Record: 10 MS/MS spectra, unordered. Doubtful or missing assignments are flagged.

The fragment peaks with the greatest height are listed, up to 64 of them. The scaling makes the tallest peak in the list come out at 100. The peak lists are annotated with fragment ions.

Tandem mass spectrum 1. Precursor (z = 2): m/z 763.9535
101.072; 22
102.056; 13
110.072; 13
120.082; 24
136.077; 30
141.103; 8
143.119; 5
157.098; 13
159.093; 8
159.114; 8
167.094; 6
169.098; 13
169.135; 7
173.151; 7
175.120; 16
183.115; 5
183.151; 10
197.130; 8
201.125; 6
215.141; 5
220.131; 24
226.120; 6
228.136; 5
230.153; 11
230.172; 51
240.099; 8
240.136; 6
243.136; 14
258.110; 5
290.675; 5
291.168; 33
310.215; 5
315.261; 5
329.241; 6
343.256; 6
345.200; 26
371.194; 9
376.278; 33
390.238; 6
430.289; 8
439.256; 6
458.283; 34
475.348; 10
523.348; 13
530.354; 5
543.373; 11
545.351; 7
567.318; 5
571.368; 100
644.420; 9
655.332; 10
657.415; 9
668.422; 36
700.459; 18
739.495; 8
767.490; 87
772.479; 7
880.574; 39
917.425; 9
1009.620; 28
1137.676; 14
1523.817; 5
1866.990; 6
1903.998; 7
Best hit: no peptide assigned

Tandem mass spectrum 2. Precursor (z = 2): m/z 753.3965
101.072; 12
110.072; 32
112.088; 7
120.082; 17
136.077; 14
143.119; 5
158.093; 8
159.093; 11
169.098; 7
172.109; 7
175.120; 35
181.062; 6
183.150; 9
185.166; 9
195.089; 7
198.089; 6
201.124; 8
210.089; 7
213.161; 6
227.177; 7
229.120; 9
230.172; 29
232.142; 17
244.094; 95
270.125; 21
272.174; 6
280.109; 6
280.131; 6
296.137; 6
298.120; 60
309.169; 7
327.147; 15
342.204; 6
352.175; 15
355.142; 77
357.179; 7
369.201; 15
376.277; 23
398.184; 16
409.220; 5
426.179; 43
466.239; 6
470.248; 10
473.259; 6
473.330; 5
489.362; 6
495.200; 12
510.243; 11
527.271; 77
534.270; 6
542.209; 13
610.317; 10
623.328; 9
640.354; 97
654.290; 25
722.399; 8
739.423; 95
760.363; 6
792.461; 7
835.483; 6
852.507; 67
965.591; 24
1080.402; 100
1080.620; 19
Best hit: no reliable match

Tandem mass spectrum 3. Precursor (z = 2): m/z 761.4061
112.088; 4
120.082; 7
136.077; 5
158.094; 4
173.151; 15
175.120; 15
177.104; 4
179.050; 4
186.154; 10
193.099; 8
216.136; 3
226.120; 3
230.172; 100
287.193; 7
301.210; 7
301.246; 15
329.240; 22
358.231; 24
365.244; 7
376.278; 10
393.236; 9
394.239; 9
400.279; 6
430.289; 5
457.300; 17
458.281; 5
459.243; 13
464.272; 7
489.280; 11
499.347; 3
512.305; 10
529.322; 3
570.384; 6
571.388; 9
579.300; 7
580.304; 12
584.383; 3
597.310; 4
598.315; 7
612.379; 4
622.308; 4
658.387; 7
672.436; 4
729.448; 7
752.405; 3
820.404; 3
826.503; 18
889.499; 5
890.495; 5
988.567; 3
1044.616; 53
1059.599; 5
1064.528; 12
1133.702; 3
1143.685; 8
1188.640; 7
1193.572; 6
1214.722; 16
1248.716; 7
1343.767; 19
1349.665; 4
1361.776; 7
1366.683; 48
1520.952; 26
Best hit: no reliable match

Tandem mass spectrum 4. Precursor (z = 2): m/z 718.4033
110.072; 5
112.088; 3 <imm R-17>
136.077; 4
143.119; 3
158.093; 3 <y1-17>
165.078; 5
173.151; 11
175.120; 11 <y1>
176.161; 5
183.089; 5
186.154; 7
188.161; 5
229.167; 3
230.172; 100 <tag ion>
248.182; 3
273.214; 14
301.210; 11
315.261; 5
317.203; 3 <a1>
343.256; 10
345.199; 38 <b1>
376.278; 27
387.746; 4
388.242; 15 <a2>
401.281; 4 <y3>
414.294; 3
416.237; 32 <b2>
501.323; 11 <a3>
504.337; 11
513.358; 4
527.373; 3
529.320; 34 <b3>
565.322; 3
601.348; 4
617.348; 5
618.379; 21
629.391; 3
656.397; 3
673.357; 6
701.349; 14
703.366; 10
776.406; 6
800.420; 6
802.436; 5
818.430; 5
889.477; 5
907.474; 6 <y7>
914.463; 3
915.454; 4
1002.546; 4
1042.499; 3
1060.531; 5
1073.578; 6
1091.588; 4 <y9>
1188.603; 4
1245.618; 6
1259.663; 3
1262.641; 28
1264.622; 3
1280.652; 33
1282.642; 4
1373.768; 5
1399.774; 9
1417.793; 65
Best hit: [+229.1629]-DAIFQAC[+57.0215]LLR (prob. 0.20); alternatively [+229.1629]-DRM[+15.9949]AVNQK[+229.1629] (prob. 0.10)

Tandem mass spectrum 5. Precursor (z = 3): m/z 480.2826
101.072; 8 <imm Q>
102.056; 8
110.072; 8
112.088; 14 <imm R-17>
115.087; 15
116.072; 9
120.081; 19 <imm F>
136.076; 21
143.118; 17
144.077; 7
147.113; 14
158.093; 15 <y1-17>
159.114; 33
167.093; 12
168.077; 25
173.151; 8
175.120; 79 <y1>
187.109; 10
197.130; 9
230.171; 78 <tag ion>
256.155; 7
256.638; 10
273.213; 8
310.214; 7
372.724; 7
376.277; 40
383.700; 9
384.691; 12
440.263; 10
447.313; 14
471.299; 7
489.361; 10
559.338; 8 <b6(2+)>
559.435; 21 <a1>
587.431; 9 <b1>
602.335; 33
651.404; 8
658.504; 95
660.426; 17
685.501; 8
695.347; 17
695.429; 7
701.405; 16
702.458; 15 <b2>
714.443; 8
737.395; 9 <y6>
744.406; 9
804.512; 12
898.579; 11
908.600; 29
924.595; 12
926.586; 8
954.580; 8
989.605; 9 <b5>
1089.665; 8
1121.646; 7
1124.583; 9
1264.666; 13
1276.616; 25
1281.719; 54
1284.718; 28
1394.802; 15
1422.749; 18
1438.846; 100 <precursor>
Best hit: [+229.1629]-K[+229.1629]DSISQFR (prob. 0.50)

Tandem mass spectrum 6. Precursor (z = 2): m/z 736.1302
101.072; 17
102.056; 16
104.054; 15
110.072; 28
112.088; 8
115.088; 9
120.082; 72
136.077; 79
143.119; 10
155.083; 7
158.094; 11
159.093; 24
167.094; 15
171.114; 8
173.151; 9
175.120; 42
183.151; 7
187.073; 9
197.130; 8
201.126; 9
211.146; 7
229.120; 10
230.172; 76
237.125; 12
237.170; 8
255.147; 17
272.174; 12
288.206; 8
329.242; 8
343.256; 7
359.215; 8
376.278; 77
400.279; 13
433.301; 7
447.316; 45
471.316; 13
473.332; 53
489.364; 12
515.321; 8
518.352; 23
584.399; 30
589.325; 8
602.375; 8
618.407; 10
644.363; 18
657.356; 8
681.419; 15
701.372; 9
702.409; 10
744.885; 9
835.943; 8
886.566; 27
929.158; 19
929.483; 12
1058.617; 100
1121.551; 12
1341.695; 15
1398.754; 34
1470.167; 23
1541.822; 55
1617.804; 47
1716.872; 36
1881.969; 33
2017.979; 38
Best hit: unassigned

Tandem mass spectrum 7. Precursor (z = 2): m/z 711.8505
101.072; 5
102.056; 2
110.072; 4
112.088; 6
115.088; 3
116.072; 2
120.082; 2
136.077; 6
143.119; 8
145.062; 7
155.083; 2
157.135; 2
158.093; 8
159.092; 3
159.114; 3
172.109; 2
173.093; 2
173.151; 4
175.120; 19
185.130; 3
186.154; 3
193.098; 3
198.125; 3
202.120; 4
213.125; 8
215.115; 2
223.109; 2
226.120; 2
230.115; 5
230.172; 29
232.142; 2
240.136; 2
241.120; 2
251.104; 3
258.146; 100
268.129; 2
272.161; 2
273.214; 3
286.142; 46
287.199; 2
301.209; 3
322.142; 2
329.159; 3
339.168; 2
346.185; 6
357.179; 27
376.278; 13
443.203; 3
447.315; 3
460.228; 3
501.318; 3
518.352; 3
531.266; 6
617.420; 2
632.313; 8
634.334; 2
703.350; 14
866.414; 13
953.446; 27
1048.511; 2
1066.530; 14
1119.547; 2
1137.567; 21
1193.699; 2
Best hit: no confident match

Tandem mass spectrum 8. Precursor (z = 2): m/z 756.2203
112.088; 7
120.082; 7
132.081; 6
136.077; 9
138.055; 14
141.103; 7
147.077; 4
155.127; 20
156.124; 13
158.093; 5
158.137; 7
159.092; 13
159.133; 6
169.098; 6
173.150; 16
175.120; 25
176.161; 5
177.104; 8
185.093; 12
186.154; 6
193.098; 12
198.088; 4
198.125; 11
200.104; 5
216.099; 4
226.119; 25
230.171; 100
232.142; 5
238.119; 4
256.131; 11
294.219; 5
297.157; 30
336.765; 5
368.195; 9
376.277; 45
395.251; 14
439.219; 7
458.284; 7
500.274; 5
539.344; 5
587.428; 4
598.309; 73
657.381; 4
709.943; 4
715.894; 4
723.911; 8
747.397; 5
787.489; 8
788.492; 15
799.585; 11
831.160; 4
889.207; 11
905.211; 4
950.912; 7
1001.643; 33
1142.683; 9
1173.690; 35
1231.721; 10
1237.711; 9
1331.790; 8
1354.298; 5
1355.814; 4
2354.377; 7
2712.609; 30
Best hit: not identified

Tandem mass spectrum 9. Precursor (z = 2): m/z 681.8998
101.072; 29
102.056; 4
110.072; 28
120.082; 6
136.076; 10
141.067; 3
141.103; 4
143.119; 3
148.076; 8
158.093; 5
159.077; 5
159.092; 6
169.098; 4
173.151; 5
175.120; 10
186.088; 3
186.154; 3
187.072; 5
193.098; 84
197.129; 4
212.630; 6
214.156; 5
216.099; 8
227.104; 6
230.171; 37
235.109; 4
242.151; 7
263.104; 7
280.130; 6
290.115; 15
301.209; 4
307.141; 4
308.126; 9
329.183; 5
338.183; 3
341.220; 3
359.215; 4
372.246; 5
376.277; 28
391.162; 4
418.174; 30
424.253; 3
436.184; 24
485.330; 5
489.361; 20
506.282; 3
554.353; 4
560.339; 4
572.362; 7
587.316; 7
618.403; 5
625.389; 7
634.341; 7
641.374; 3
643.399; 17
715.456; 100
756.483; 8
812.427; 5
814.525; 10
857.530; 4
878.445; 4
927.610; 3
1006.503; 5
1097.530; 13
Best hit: unidentified

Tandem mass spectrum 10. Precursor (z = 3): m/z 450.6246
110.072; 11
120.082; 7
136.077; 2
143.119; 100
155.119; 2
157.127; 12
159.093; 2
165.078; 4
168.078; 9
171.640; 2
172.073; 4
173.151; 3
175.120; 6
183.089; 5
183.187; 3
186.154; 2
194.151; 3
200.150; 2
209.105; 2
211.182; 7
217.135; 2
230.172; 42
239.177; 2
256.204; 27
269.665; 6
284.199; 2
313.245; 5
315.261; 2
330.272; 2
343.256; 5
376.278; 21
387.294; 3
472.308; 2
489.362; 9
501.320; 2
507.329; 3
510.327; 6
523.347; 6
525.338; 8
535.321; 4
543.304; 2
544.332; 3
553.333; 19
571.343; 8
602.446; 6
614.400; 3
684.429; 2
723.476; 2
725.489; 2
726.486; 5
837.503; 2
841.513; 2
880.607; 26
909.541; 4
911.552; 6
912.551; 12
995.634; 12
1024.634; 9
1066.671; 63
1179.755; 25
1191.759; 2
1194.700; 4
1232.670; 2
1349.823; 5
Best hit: no reliable match

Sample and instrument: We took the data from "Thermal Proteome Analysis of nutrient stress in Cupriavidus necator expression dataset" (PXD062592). Source organism: Cupriavidus necator H16. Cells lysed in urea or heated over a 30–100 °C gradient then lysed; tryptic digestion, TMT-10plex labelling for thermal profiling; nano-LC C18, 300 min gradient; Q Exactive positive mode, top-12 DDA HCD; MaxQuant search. The enzyme used for digestion was trypsin. The spectra were recorded on Q Exactive. Fragment peaks have been charge-reduced to 1+ wherever their charge could be determined.